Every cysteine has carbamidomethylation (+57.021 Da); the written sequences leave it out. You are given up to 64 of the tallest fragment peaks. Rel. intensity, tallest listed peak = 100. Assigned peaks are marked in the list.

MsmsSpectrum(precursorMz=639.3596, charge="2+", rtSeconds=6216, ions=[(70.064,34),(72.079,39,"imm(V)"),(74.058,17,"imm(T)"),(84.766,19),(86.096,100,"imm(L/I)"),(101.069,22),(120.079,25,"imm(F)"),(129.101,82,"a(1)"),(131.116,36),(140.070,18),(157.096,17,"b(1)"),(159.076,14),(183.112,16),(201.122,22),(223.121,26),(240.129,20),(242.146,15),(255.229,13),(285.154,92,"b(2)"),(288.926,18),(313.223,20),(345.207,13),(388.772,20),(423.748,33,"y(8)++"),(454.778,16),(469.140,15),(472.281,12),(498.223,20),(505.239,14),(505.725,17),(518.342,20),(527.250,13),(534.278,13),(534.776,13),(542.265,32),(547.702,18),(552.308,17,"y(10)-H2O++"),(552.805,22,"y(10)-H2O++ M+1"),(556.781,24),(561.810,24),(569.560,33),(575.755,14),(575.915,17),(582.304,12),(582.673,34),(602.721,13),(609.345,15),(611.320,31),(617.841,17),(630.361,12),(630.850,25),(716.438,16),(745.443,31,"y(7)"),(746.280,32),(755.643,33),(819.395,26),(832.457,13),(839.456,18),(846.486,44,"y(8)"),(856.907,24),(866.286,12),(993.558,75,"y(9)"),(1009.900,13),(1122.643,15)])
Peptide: (carb)-LQFTDILGTVK
How sure: 40%

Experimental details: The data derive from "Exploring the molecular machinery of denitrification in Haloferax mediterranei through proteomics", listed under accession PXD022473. The sample is from Haloferax mediterranei ATCC 33500. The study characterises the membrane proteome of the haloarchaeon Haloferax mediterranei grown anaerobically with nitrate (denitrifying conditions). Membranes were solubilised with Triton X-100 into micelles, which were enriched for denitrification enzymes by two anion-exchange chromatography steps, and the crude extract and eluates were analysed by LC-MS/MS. The proteins had been digested by trypsin. Fragment ions were generated by CID.